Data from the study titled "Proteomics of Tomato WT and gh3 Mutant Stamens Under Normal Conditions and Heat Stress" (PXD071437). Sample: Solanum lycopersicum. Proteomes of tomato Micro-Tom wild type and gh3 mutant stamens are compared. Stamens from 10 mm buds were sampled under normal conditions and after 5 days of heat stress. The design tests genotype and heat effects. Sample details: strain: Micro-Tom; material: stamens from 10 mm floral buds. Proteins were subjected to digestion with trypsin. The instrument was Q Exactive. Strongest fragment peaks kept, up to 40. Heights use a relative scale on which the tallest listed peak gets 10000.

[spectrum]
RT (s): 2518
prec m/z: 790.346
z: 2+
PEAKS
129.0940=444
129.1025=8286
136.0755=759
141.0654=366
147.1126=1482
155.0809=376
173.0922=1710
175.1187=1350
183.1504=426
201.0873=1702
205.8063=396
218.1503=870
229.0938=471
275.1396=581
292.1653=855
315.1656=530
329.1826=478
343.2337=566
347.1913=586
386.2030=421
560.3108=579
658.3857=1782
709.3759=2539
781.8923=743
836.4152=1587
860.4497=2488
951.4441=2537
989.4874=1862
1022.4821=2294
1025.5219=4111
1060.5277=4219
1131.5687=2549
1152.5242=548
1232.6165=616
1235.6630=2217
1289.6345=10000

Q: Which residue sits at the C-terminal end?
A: Lysine [K].

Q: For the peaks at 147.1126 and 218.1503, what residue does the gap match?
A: The interval measures 71.0377 and matches alanine (A), residue mass 71.0371.

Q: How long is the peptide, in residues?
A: It has 15 residues.

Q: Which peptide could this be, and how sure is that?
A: AEGGNEADFENVEAK
Match probability: 0.99

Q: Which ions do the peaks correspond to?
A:
- y1, 147.1126
- y2, 218.1503
- y3, 347.1913
- y5, 560.3108
- y7, 836.4152
- y8, 951.4441
- y9, 1022.4821
- b2, 201.0873
- y1-18, 129.1025
- y3-18, 329.1826
- a2, 173.0922
- int(GGN), 229.0938
Apparently also in the isolation window: YKGTAAESDLQLER [z=2] - y1 175.1187, b2 292.1653, y5 658.3857, y7 860.4497, y8 989.4874, y9 1060.5277, y10 1131.5687, y11 1232.6165, y12 1289.6345